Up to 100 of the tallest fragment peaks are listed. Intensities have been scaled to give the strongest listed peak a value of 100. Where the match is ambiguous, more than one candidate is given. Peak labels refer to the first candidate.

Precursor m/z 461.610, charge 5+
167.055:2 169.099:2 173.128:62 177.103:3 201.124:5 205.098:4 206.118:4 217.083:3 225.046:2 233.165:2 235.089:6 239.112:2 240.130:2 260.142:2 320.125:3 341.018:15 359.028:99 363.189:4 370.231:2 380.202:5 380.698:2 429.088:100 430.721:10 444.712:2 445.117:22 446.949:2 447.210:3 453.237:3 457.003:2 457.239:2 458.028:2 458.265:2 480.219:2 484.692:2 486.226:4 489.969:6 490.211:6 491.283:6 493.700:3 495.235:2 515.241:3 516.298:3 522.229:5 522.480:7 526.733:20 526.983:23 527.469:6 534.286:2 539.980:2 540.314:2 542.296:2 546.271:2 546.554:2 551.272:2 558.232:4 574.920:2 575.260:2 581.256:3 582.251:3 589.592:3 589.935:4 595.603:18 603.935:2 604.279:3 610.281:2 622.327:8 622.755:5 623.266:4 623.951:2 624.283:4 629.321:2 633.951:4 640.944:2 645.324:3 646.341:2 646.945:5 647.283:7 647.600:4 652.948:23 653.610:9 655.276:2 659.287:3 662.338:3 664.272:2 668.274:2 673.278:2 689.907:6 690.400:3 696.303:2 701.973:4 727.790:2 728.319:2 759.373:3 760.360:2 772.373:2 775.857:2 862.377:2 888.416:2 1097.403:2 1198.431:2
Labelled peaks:
- a2, 173.13
- b2, 201.12
- y2-H2O, 217.08
- y2, 235.09
- int(FGD), 320.13
- y3, 363.19
- y6(2+), 380.20
- y7(2+), 430.72
- y8-H2O(2+), 486.23
- y4, 491.28
- y8(2+), 495.24
- y14(3+), 595.60
- y5, 622.33
- y10(2+), 624.28
- y15(3+), 633.95
- y16(3+), 652.95
- y17(3+), 701.97
- y6, 759.37
Ranking:
1. SIFGDHRDEEEETHMKKSE (firm)
Chemical formula: C95H146N28O37S
Calculated mass: 2303.0124 Da
Intensity explained: 26%
Bond coverage: 12 of 18
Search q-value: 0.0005
Protein match: Drebrin (DBN1, Q16643)
Neutral mass: 2303.014 Da
Order not fixed by the main ion series: S1-I2, H6-E9, S18-E19

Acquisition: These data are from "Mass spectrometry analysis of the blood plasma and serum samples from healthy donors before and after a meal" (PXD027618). organism=Homo sapiens. Healthy donors gave serum before a meal and 3, 5, 7 and 9 h after a meal to follow how microbiota-derived (non-human) peptides in the bloodstream change over time after food intake. Serum peptidomes were searched against a combined human and human-microbiota protein database. Take into account that no protease digestion was applied to these peptides. The measurements were made on Q Exactive HF.